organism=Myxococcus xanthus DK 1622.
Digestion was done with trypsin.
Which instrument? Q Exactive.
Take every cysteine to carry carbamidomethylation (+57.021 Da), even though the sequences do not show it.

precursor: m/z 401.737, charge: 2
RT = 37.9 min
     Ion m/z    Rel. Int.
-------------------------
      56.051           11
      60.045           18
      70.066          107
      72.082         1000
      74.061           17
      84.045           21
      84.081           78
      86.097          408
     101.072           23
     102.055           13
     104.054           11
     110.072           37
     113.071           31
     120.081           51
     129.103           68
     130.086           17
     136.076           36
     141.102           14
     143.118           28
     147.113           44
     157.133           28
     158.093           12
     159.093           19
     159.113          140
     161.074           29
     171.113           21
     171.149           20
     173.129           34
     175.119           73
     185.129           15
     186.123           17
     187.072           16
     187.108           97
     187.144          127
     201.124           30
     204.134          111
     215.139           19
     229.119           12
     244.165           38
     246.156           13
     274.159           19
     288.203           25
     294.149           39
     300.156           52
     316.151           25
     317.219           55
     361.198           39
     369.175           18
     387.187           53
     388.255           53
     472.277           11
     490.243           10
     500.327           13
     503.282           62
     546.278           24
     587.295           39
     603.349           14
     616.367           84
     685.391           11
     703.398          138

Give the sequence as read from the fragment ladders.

From precursor m/z 401.737 and charge 2+, the neutral mass comes to 801.459 Da.

Start at 19.018 (water plus a proton) and follow the y series from the C-terminus:
y1 147.113: +128.095 = K
y2 204.134: +57.021 = G
y3 317.219: +113.085 = L/I
y4 388.255: +71.036 = A
y5 503.282: +115.027 = D
y6 616.367: +113.085 = L/I
y7 703.398: +87.031 = S
From the final y ion to the whole peptide (MH+): 99.07 = V

Record: peptide VSLDALGK, matched; mass 801.460 Da, calculated. Note that the steps do not separate L from I.

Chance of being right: 99%
Labelled peaks: {"60.05": "immonium S", "72.08": "immonium V", "84.08": "immonium K-NH3", "86.10": "immonium L/I", "129.10": "y1-H2O", "130.09": "y1-NH3", "143.12": "LG-CO internal", "147.11": "y1", "157.13": "AL-CO internal", "159.11": "a2", "171.11": "LG internal", "173.13": "SL-CO internal", "185.13": "AL internal", "186.12": "y2-H2O", "187.07": "DA internal", "187.11": "b2", "201.12": "SL internal", "204.13": "y2", "229.12": "LD internal", "300.16": "LDA internal", "316.15": "SLD internal", "317.22": "y3", "387.19": "SLDA internal", "388.26": "y4", "503.28": "y5", "616.37": "y6", "685.39": "y7-H2O", "703.40": "y7"}